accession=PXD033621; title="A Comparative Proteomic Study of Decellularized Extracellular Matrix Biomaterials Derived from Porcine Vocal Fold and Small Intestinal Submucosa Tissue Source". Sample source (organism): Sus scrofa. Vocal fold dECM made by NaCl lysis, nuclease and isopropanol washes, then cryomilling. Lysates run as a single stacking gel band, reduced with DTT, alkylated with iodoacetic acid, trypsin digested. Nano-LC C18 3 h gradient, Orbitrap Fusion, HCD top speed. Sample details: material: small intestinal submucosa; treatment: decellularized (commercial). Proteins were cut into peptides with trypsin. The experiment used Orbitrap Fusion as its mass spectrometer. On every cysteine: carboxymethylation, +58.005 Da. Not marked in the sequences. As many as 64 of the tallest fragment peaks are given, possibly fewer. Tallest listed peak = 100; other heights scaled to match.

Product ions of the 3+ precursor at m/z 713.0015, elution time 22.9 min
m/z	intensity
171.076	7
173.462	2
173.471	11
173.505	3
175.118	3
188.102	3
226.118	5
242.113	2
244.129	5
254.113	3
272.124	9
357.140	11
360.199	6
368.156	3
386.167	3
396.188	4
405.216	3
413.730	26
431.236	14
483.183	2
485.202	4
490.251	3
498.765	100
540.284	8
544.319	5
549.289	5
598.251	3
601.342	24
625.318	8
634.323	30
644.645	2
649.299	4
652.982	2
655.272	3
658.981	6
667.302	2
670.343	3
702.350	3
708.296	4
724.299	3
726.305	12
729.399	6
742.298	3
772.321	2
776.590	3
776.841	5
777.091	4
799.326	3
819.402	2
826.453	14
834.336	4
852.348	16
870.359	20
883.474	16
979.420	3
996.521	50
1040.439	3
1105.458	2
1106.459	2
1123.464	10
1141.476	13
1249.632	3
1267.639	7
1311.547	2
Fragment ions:
- int(P(ox)G), 171.076
- y1, 175.118
- int(PQ), 226.118
- int(P(ox)GA), 242.113
- int(P(ox)GT-H2O), 254.113
- int(P(ox)GT), 272.124
- int(P(ox)GAD), 357.140
- y3, 360.199
- b5-H2O, 368.156
- b5, 386.167
- int(P(ox)GPQ), 396.188
- y8-NH3^2+, 405.216
- y8^2+, 413.730
- y4, 431.236
- b6-H2O, 483.183
- y10-NH3^2+, 490.251
- y10^2+, 498.765
- y11-H2O^2+, 540.284
- y5, 544.319
- y11^2+, 549.289
- y6, 601.342
- y13-H2O^2+, 625.318
- y13^2+, 634.323
- y7, 729.399
- b9, 742.298
- b10, 799.326
- y8, 826.453
- b11-H2O, 852.348
- b11, 870.359
- y9, 883.474
- y10, 996.521
- b14-H2O, 1123.464
- b14, 1141.476
- y13-H2O, 1249.632
- y13, 1267.639
- b16, 1311.547
Rank 1: GSP(ox)GADGP(ox)AGAP(ox)GTP(ox)GPQGIAGQR
Conf.: possible, 60%
Precursor neutral mass: 2135.983 Da